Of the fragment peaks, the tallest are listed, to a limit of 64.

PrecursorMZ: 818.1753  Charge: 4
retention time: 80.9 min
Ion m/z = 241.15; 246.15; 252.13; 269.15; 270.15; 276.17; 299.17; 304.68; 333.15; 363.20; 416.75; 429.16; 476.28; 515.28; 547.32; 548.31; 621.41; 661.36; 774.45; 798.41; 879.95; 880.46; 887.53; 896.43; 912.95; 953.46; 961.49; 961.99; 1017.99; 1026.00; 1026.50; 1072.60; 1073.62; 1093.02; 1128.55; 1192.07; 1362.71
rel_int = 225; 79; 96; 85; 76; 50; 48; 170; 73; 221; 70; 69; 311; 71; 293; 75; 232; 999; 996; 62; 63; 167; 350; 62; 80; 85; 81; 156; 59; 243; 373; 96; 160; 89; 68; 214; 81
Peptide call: SPEDPEKLPIAK(cam)PNNAYEFGQIINALSTR, probability 25%; or SPEDPEK(cam)LPIAKPNNAYEFGQIINALSTR, probability 20%; or SPEDPE(cam)KLPIAKPNNAYEFGQIINALSTR, probability 15%; or (cam)-SPEDPEKLPIAKPNNAYEFGQIINALSTR, probability 5%
Too few site-determining ions to place the modification firmly.
Observed mass: 3268.672 Da
Annotated peaks (top candidate): y2 = 276.17, GQI internal = 299.17, FGQ internal = 333.15, y3 = 363.20, b4 = 429.16, y4 = 476.28, y5 = 547.32, y6 = 661.36, y7 = 774.45, b16²⁺ = 879.95, y8 = 887.53, b8 = 896.43, b17²⁺ = 961.49, b17²⁺+i = 961.99, b18²⁺ = 1026.00, b18²⁺+i = 1026.50, y10 = 1072.60, b21²⁺ = 1192.07, b12 = 1362.71

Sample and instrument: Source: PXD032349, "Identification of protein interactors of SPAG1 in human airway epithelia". Species: Homo sapiens. The protease used was trypsin. Fragment spectra were generated by HCD and measured on Q Exactive HF.